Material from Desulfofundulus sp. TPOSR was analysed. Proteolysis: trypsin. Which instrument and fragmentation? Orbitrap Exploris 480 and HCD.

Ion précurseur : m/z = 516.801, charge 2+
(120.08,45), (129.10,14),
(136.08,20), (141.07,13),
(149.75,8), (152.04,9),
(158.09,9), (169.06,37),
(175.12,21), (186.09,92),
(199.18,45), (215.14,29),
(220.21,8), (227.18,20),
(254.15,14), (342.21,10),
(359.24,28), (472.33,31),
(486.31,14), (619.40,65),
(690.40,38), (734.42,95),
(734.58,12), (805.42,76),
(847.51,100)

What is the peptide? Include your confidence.
GQLDFILAR, 99%

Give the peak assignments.
120.08: immonium F, 158.09: a2, 169.06: b2-NH3, 175.12: y1, 186.09: b2, 199.18: int IL-CO, 227.18: int IL, 342.21: y3-NH3, 359.24: y3, 472.33: y4, 619.40: y5, 734.42: y6, 847.51: y7

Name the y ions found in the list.
y1, y3, y4, y5, y6 and y7.

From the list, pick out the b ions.
b2.

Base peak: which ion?
That peak, m/z 847.51, is y7: the last 7 residues (LDFILAR), charge 1+.

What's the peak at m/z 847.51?
Peak m/z 847.51 -> y7: the last 7 residues (LDFILAR), charge 1+.